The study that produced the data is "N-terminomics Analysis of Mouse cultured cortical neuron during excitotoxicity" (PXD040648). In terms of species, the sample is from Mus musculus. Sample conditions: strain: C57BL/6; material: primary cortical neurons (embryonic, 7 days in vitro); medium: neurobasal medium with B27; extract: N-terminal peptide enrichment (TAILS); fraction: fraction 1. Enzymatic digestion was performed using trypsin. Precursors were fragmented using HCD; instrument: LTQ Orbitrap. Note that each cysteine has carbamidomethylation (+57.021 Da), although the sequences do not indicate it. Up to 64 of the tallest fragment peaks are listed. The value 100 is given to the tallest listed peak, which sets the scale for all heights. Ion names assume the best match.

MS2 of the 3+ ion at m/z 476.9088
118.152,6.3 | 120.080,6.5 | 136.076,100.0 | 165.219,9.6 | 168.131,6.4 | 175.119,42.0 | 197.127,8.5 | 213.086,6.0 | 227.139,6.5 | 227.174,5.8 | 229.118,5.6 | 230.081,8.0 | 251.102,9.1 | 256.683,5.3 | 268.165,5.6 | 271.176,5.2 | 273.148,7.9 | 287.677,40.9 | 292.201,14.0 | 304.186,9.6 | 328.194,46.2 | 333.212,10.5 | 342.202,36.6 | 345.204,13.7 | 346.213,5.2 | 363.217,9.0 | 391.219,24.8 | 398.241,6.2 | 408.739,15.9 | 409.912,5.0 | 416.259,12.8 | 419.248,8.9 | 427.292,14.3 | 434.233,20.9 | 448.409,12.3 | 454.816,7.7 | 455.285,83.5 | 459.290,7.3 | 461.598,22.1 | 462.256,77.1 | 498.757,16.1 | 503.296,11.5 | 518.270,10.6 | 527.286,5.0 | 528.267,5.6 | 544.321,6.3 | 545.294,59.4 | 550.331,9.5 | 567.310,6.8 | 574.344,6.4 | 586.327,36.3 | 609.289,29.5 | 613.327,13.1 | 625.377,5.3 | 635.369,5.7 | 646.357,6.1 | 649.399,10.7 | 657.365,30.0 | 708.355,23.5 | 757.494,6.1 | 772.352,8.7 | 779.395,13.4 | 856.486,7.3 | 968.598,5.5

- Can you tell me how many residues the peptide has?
  Peptide length = 12 residues.

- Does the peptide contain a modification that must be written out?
  Modified: yes (dimethylation on the N-terminus, oxidation on M8 and dimethylation on K11).

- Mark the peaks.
  304.186: y2 +K[Dimethyl]E
391.219: y3 +S
462.256: y4 +A
609.289: y5 +M[Oxidation]
772.352: y6 +Y
227.174: b2 +[Dimethyl]-VV
342.202: b3 +D
455.285: b4 +L
586.327: b5 +M
657.365: b6 +A
545.294: y5-CH4SO
708.355: y6-CH4SO
779.395: y7-CH4SO
427.292: a4
229.118: internal DL
136.076: immonium Y

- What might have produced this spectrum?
  [Dimethyl]-VVDLMAYM[Oxidation]ASK[Dimethyl]E
Est. probability: 90%

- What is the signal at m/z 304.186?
  m/z 304.186 is labelled y2, which refers to the last 2 residues (KE), charge 1+.

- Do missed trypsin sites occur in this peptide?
  No, none.

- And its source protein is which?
  Glyceraldehyde-3-phosphate dehydrogenase (Gapdh, P16858), residues 322 to 333; number of other genes with the same peptide: 3.